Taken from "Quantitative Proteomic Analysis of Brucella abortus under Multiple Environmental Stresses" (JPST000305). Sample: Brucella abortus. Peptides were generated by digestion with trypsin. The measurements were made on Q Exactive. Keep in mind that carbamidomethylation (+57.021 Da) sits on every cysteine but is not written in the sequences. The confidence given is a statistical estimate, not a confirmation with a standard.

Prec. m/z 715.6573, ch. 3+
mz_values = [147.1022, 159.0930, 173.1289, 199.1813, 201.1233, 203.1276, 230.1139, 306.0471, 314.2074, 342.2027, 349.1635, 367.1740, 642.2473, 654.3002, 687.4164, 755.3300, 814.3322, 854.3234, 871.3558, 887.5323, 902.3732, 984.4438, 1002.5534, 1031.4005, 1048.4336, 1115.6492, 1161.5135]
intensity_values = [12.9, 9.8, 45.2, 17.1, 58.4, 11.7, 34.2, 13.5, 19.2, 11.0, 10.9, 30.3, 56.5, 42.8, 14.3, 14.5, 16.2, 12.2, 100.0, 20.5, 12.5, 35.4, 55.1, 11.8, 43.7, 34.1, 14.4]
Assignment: FGEGNDWLEILGCGMVHPN
Confidence in the match: 90%
Modified residues: only the fixed ones
Chemical formula: C94H137N25O29S2
Mass error: +2.1 ppm
Explained intensity: 49%
Cleavages seen: 7 of 18
From protein: Phenylalanine--tRNA ligase alpha subunit (pheS, Q57AE0)
Observed mass: 2143.950 Da
Specificity: one end was not made by the enzyme
Fragment matches: 871.3558 = y8+ | 1048.4336 = b9+ | 654.3002 = y6+ | 984.4438 = y9+ | 230.1139 = y2+ | 367.1740 = y3+ | 814.3322 = y7+ | 1161.5135 = b10+ | 902.3732 = b8-NH3+ | 854.3234 = y8-NH3+ | 1031.4005 = b9-NH3+ | 349.1635 = y3-H2O+ | 159.0930 = imm W